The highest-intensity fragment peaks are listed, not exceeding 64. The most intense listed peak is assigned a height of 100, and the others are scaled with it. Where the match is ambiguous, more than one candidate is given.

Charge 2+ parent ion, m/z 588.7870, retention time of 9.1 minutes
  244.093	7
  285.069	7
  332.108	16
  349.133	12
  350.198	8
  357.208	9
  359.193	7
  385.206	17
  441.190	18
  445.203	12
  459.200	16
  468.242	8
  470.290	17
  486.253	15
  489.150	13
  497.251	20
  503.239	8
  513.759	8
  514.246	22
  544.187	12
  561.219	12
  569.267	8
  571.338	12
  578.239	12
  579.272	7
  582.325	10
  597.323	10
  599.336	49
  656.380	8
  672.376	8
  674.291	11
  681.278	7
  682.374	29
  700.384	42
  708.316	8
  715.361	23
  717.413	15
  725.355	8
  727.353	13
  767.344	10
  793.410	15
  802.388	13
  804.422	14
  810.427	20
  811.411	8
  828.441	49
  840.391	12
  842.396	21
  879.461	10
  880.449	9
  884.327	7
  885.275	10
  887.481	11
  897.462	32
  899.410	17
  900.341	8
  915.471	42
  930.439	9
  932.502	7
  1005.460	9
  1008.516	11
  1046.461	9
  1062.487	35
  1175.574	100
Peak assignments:
- 349.133: y3
- 578.239: y5
- 357.208: b3
- 470.290: b4
- 599.336: b5
- 700.384: b6
- 828.441: b7
- 915.471: b8
- 244.093: y2-H2O
- 332.108: y3-NH3
- 1046.461: y9-NH3
- 682.374: b6-H2O
- 810.427: b7-H2O
- 811.411: b7-NH3
- 897.462: b8-H2O
- 513.759: b9-NH3^2
- 571.338: a5
- 887.481: a8
- 445.203: int TQSQ
- 486.253: int KDLE
Rank 1: LKDLETQSQD (high)
Modified residues: none
Molecular formula: C48H81N13O21
Theoretical neutral mass: 1175.5670 Da
Precursor error: -6.4 ppm
Matched intensity: 40%
Bonds covered: 6 of 9
Observed mass: 1175.559 Da
Residues whose order the peaks leave open: L1-D3, Q9-D10

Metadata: The sample was digested using trypsin. MS instrument: timsTOF Pro.